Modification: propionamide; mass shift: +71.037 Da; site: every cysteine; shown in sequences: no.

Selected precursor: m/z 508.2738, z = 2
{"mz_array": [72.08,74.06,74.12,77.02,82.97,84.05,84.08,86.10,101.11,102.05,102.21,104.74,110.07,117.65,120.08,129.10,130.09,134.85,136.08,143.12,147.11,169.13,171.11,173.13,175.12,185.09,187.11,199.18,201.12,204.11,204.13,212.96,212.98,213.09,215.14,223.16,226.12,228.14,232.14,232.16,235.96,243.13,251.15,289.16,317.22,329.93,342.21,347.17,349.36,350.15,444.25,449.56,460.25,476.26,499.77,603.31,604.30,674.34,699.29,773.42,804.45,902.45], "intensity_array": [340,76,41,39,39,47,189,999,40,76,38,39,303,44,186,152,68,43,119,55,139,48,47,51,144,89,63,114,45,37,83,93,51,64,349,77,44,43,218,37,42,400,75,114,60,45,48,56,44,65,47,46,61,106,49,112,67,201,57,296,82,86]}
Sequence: IEVAE(+14.02)LDGR, 90%
Modified residues: methylation on E5; Molecular formula: C43H74N12O16; Calculated monoisotopic mass: 1014.5346 Da; Intensity explained: 51%; Cleavages seen: 8 of 8; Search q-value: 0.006; Source protein: Low-density lipoprotein receptor-related protein 2 (LRP2, F1N6H1); Observed mass: 1014.533 Da; Order not fixed by the main ion series: none
Explained peaks:
72.08  Imm-V
84.05  Imm-E-H2O
86.10  Imm-L/I
102.05  Imm-E
143.12  int VA-CO
171.11  int VA
175.12  y1
215.14  a2
232.14  y2
243.13  b2
342.21  b3
347.17  y3
460.25  y4
603.31  y5
674.34  y6
773.42  y7
902.45  y8

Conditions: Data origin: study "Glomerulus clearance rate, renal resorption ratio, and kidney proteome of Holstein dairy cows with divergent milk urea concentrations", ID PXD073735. The sample comes from Bos taurus. Recorded for this sample: strain: German Holstein; material: kidney cortex and medulla; medium: total mixed ration, 15% crude protein. The enzyme used for digestion was trypsin. Spectrometer: Q Exactive HF.